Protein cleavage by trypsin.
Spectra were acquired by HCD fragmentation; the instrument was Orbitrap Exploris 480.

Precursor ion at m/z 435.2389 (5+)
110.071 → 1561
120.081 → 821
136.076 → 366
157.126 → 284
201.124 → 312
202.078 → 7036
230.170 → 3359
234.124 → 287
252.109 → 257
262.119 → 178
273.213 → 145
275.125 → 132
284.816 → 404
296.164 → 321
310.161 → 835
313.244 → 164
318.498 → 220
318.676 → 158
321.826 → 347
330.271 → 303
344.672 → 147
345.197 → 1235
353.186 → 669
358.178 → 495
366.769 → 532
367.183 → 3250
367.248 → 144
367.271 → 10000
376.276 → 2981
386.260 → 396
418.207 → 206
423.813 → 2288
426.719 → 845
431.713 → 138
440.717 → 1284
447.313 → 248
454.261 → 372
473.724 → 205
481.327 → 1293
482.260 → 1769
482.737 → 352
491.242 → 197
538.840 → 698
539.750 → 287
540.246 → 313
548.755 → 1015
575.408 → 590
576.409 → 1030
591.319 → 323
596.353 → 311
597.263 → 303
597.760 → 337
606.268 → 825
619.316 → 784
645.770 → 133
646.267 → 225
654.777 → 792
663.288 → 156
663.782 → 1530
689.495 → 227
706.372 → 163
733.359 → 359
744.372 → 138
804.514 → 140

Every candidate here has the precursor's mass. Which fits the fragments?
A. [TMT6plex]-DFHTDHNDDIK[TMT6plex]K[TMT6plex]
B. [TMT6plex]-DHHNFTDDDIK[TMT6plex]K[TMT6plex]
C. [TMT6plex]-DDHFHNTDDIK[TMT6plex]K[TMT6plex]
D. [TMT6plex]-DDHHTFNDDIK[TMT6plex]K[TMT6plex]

Result: B, [TMT6plex]-DHHNFTDDDIK[TMT6plex]K[TMT6plex].

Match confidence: confident, 99%
Peaks accounted for:
- imm(H), 110.071
- imm(F), 120.081
- intact tag, 230.170
- internal NF-CO, 234.124
- internal HN, 252.109
- internal NF, 262.119
- internal HH, 275.125
- b3^2, 310.161
- b1, 345.197
- b4-H2O^2, 358.178
- b4^2, 367.183
- y2^2, 367.271
- y1, 376.276
- y3^2, 423.813
- b5-H2O^2, 431.713
- b5^2, 440.717
- a2, 454.261
- y4^2, 481.327
- b2, 482.260
- b6^2, 491.242
- y5^2, 538.840
- b7-H2O^2, 539.750
- b7-NH3^2, 540.246
- b7^2, 548.755
- a3, 591.319
- y6^2, 596.353
- b8-H2O^2, 597.263
- b8-NH3^2, 597.760
- b8^2, 606.268
- b3, 619.316
- b9-H2O^2, 654.777
- b9^2, 663.782
- b4, 733.359